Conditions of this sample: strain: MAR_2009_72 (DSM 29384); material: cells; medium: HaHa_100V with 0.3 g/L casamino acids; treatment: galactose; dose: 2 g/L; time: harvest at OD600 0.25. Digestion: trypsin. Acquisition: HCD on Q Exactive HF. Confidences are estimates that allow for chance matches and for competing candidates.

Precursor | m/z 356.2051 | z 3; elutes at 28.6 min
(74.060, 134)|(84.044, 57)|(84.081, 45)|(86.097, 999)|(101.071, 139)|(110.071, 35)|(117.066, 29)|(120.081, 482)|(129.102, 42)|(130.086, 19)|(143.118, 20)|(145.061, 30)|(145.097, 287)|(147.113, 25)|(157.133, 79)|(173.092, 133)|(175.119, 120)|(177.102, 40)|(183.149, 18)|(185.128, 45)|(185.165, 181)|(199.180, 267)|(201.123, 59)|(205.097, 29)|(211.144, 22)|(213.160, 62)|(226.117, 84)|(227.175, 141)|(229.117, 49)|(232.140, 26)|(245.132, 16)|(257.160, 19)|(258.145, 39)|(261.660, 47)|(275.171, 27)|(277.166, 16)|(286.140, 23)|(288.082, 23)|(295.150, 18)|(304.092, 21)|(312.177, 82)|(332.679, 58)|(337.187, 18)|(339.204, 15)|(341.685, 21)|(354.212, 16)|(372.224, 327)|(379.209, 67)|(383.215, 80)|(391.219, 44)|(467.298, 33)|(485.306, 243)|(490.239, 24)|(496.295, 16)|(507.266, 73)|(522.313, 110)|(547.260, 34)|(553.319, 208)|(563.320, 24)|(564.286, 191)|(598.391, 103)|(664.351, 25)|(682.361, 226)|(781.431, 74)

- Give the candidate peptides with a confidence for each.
  #1 TAIVEGLAHR 0.99

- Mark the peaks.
  86.097 immonium L/I, 145.097 a2, 682.361 y6, 553.319 y5, 185.165 int IV-CO, 74.060 a1, 173.092 b2, 175.119 y1, 312.177 y2, 383.215 y3, 157.133 int AI-CO, 781.431 y7, 379.209 int GLAH, 213.160 int IV, 201.123 int VE-CO, 332.679 y6-H2O++, 84.044 immonium E-H2O, 229.117 int VE, 185.128 int AI, 391.219 y7++, 110.071 immonium H, 664.351 y6-H2O, 286.140 int VEG, 341.685 y6++, 295.150 y2-NH3, 496.295 y4, 277.166 y5++

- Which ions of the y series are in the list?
  y1, y2, y3, y4, y5, y6 and y7.